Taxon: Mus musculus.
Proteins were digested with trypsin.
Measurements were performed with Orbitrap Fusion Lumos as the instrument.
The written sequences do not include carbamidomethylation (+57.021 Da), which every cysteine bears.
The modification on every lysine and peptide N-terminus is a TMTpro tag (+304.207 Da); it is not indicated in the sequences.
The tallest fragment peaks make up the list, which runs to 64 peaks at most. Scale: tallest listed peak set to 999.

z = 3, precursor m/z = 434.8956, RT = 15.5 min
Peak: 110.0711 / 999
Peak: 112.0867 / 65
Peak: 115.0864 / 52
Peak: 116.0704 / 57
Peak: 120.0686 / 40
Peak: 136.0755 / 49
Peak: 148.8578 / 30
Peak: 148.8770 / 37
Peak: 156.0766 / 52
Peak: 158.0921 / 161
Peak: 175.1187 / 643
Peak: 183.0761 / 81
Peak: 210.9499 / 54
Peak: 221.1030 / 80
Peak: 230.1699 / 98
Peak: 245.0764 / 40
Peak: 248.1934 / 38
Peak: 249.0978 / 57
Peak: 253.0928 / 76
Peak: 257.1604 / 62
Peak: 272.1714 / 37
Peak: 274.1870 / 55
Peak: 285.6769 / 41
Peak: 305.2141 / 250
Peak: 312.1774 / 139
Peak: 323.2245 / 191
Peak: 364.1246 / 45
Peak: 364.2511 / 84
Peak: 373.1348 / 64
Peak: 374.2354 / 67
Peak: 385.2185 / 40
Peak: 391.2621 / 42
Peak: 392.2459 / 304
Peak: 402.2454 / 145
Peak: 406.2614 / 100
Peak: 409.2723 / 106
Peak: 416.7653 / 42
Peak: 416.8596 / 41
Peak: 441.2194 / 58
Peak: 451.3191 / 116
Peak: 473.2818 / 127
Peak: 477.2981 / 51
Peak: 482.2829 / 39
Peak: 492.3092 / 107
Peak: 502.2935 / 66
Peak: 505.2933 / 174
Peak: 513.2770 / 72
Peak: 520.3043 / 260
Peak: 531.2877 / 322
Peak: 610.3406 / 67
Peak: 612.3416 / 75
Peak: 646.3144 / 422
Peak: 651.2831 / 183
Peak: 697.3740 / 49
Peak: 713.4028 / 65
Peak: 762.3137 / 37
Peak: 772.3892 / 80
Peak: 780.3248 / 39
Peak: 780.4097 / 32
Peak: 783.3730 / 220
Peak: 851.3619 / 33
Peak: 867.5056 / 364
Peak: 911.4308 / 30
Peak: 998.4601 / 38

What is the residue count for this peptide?
The peptide is 8 residues long.

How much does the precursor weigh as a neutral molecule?
First m/z − 1.00728, then × 3: 1301.665 Da.

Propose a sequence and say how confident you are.
SQHDEQVR
Match confidence: confident, 99%

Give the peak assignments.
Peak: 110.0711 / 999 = Imm-H
Peak: 112.0867 / 65 = Imm-R-NH3
Peak: 115.0864 / 52 = n/a
Peak: 116.0704 / 57 = n/a
Peak: 120.0686 / 40 = n/a
Peak: 136.0755 / 49 = n/a
Peak: 148.8578 / 30 = n/a
Peak: 148.8770 / 37 = n/a
Peak: 156.0766 / 52 = n/a
Peak: 158.0921 / 161 = y1-NH3+
Peak: 175.1187 / 643 = y1+
Peak: 183.0761 / 81 = n/a
Peak: 210.9499 / 54 = n/a
Peak: 221.1030 / 80 = n/a
Peak: 230.1699 / 98 = n/a
Peak: 245.0764 / 40 = int DE
Peak: 248.1934 / 38 = n/a
Peak: 249.0978 / 57 = n/a
Peak: 253.0928 / 76 = int HD
Peak: 257.1604 / 62 = y2-NH3+
Peak: 272.1714 / 37 = n/a
Peak: 274.1870 / 55 = y2+
Peak: 285.6769 / 41 = n/a
Peak: 305.2141 / 250 = intact tag
Peak: 312.1774 / 139 = n/a
Peak: 323.2245 / 191 = n/a
Peak: 364.1246 / 45 = n/a
Peak: 364.2511 / 84 = a1+
Peak: 373.1348 / 64 = int DEQ
Peak: 374.2354 / 67 = n/a
Peak: 385.2185 / 40 = y3-NH3+
Peak: 391.2621 / 42 = n/a
Peak: 392.2459 / 304 = b1+
Peak: 402.2454 / 145 = y3+
Peak: 406.2614 / 100 = n/a
Peak: 409.2723 / 106 = n/a
Peak: 416.7653 / 42 = n/a
Peak: 416.8596 / 41 = n/a
Peak: 441.2194 / 58 = n/a
Peak: 451.3191 / 116 = n/a
Peak: 473.2818 / 127 = n/a
Peak: 477.2981 / 51 = n/a
Peak: 482.2829 / 39 = n/a
Peak: 492.3092 / 107 = a2+
Peak: 502.2935 / 66 = b2-H2O+
Peak: 505.2933 / 174 = n/a
Peak: 513.2770 / 72 = y4-H2O+
Peak: 520.3043 / 260 = b2+
Peak: 531.2877 / 322 = y4+
Peak: 610.3406 / 67 = n/a
Peak: 612.3416 / 75 = n/a
Peak: 646.3144 / 422 = y5+
Peak: 651.2831 / 183 = n/a
Peak: 697.3740 / 49 = n/a
Peak: 713.4028 / 65 = n/a
Peak: 762.3137 / 37 = n/a
Peak: 772.3892 / 80 = b4+
Peak: 780.3248 / 39 = n/a
Peak: 780.4097 / 32 = n/a
Peak: 783.3730 / 220 = y6+
Peak: 851.3619 / 33 = n/a
Peak: 867.5056 / 364 = n/a
Peak: 911.4308 / 30 = y7+
Peak: 998.4601 / 38 = n/a

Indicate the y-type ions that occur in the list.
y1, y2, y3, y4, y5, y6 and y7.